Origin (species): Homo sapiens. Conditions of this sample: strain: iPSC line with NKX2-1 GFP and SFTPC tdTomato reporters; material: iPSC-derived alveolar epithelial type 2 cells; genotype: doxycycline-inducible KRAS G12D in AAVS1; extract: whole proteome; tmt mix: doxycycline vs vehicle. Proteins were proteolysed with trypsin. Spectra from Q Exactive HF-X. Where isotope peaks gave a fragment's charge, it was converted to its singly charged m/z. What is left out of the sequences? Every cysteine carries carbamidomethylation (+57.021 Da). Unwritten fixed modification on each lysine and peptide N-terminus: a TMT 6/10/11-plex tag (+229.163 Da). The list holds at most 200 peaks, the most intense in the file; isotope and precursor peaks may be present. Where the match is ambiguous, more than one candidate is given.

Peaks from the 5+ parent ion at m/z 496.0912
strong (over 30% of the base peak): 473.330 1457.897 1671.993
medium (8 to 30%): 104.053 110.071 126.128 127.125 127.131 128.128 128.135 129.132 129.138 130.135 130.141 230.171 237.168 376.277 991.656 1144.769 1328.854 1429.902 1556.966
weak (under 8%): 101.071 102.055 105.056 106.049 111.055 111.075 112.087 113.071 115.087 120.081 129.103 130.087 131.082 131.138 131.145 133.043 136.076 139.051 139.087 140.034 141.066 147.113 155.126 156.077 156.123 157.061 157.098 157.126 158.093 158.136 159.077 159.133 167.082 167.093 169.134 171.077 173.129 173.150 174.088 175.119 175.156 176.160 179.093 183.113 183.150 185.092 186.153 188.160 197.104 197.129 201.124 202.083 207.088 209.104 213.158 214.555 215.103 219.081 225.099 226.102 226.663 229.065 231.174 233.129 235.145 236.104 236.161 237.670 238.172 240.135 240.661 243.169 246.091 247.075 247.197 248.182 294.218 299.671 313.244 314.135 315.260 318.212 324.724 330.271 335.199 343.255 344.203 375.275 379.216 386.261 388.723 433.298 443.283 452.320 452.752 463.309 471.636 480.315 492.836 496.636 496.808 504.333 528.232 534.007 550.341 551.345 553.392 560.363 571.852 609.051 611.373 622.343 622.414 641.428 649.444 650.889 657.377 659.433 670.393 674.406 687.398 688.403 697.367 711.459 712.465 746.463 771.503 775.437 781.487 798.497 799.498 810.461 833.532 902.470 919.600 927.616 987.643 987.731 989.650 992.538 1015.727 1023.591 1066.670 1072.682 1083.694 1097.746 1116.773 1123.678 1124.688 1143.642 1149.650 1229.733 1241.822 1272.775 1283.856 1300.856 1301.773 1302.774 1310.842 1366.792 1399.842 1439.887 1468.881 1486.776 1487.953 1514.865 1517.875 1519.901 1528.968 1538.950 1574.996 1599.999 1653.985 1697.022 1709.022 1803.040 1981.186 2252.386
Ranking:
1) KKAEPSEVDMNSPK (0.99)
Mods: only the fixed ones; Precursor mass error: +0.7 ppm; Matched intensity: 70%; Backbone bonds with an ion: 12 of 13; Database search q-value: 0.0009; Observed mass: 2475.420 Da; Stretches of unproven order: K2-A3
What each peak is: immonium E at 102.055 | immonium M at 104.053 | immonium M isotope at 105.056 | reporter ion at 126.128 | reporter ion at 127.125 | reporter ion at 127.131 | reporter ion at 128.128 | reporter ion at 128.135 | reporter ion at 129.132 | reporter ion at 129.138 | reporter ion at 130.135 | reporter ion at 130.141 | reporter ion at 131.138 | reporter ion at 131.145 | int(PS-28) at 157.098 | int(PS-18) at 167.082 | int(NS-28) at 174.088 | int(PS) at 185.092 | int(NS) at 202.083 | int(VD) at 215.103 | int(DM-28) at 219.081 | intact tag at 230.171 | intact tag isotope at 231.174 | y2^2 at 237.168 | y2^2 isotope at 237.670 | y2^2 2nd isotope at 238.172 | int(MN) at 246.091 | int(DM) at 247.075 | b1^2 at 294.218 | int(EPS) at 314.135 | y1 at 376.277 | y2 at 473.330 | int(PSEVD) at 528.232 | y3 at 560.363 | y4-17 at 657.377 | y4 at 674.406 | y6-18 at 902.470 | a3 at 987.731 | b3 at 1015.727 | a4 at 1116.773 | b4 at 1144.769 | b5 at 1241.822 | a6 at 1300.856 | b6-18 at 1310.842 | b6 at 1328.854 | a7 at 1429.902 | b7-18 at 1439.887 | b7 at 1457.897 | a8 at 1528.968 | b8-18 at 1538.950 | b8 at 1556.966 | b9-18 at 1653.985 | b9 at 1671.993 | b10 at 1803.040